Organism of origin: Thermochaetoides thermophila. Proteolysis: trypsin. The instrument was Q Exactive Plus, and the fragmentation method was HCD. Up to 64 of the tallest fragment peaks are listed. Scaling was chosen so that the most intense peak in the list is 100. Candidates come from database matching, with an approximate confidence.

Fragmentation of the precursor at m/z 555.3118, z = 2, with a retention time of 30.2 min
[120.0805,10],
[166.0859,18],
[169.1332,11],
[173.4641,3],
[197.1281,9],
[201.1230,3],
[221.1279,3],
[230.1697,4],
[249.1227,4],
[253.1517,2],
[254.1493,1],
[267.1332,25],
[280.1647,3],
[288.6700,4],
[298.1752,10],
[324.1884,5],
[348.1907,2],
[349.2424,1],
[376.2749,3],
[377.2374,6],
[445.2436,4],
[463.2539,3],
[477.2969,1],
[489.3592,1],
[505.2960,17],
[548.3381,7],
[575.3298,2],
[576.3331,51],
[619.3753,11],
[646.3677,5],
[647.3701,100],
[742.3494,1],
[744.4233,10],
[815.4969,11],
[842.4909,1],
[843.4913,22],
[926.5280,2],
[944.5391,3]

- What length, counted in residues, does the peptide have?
  8 residues.

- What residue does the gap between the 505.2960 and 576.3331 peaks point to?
  Observed 71.0371, residue mass 71.0371, matched to alanine (A).

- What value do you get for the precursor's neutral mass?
  (m/z − 1.00728) × 2 = 1108.609 Da.

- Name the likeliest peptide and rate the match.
  (tmt)-FQAAPVTF
ID confidence: confident, 99%

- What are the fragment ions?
  F immonium: 120.0805
y(1): 166.0859
int PV-CO: 169.1332
int PV: 197.1281
int VT: 201.1230
intact tag: 230.1697
y(2)-H2O: 249.1227
y(2): 267.1332
int PVT-H2O: 280.1647
int PVT: 298.1752
y(3)-H2O: 348.1907
a(1): 349.2424
b(1): 377.2374
y(4)-H2O: 445.2436
y(4): 463.2539
a(2): 477.2969
b(2): 505.2960
a(3): 548.3381
b(3): 576.3331
a(4): 619.3753
b(4): 647.3701
b(5): 744.4233
a(6): 815.4969
b(6): 843.4913
b(7)-H2O: 926.5280
b(7): 944.5391